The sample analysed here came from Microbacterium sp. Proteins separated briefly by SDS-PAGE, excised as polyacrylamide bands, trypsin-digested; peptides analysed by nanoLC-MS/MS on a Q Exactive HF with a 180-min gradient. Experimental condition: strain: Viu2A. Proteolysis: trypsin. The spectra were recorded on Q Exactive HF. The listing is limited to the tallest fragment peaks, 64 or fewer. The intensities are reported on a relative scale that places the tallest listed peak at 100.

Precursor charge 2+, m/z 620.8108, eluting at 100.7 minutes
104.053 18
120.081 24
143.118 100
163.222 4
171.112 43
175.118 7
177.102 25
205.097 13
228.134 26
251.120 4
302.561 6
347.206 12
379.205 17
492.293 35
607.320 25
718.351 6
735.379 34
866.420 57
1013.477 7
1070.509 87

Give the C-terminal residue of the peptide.
Arginine, symbol R.

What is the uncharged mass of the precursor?
1239.607 Da, i.e. (m/z − 1.00728) × 2.

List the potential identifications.
AVGFMQDLGFR
Estimated probability: 0.99

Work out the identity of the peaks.
143.118 [a2+], 1070.509 [y9+], 866.420 [y7+], 171.112 [b2+], 492.293 [y4+], 735.379 [y6+], 228.134 [b3+], 177.102 [int GF-CO], 607.320 [y5+], 120.081 [imm. F], 104.053 [imm. M], 379.205 [y3+], 205.097 [int GF], 175.118 [y1+], 1013.477 [y8+], 718.351 [y6-NH3+]

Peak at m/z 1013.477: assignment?
You are looking at y8+ at m/z 1013.477, which corresponds to the last 8 residues (FMQDLGFR), charge 1+.

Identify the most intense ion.
The ion observed at m/z 143.118 is a2+. It represents the first 2 residues (AV), charge 1+, minus CO.

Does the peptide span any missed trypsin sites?
Missed cleavages: none.

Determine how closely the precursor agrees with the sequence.
The calculated m/z comes out at 620.8108, for an error of 0.0 ppm.